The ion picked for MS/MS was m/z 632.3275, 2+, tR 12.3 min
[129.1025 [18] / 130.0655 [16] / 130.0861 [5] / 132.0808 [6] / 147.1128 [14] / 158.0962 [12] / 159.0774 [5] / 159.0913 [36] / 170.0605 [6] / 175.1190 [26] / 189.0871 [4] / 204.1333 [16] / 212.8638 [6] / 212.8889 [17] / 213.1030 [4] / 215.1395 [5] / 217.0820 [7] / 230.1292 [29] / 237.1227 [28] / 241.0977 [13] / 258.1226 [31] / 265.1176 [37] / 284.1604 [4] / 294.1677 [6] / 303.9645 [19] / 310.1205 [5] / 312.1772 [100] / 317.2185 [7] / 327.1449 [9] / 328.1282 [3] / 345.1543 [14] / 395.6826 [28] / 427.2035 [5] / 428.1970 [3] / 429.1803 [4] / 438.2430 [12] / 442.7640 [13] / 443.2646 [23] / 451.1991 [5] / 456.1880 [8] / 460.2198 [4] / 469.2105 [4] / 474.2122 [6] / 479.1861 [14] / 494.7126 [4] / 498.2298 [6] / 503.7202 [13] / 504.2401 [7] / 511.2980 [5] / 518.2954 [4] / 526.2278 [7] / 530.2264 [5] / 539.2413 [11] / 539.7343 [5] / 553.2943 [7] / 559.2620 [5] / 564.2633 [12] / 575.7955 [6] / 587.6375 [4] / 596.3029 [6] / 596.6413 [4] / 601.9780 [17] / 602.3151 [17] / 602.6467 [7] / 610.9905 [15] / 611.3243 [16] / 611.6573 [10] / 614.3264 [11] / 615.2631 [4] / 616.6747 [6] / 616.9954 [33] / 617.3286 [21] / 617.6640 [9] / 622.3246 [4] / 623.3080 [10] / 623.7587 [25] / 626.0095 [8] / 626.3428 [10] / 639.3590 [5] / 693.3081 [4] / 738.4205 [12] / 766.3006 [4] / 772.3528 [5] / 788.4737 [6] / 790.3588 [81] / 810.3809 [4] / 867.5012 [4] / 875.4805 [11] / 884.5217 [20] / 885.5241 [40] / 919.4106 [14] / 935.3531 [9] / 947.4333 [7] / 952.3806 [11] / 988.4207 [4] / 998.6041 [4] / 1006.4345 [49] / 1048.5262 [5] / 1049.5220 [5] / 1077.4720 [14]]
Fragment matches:
147.1128,y1+ +K
204.1333,y2+ +G
317.2185,y3+ +L
511.2980,y5+ +GH
639.3590,y6+ +Q
738.4205,y7+ +V
875.4805,y8+ +H
438.2430,y8++
553.2943,y10++ +TE
159.0774,b2+ +SA
526.2278,b5+ +TEH
810.3809,b8+ +VQG
947.4333,b9+ +H
474.2122,b9++
559.2620,b11++ +LG
129.1025,y1-H2O+
130.0861,y1-NH3+
622.3246,y6-NH3+
498.2298,a5+
623.3080,parent-H2O++
Potential peptides:
- SATEHVQGHLGK, 0.90
Mods: none; Precursor mass error: +2.9 ppm; Matched intensity: 13%; Bonds covered: 9 of 11; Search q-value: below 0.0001; Species: Homo sapiens; Measured neutral mass: 1262.640 Da; Order not fixed by the main ion series: S1-A2, T3-E4
Likely interfering peptide: WASEPEHDHR (2+, m/z 632.28): y1+ 175.1190, b2+ 258.1226, y2+ 312.1772, b3+ 345.1543, y3+ 427.2035, y4+ 564.2633, y5+ 693.3081, y6+ 790.3588, b8+ 952.3806, y8+ 1006.4345, y9+ 1077.4720

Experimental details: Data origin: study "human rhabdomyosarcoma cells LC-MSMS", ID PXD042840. Taxon: Homo sapiens. Recorded for this sample: strain: RD cell line; EV-A71 strain H; material: cells; medium: DMEM with 2% FBS; treatment: EV-A71 infection + vehicle (PBS); dose: MOI 0.01; time: 24 h. Peptides were generated by digestion with trypsin. MS/MS on Q Exactive HF, fragmentation by HCD.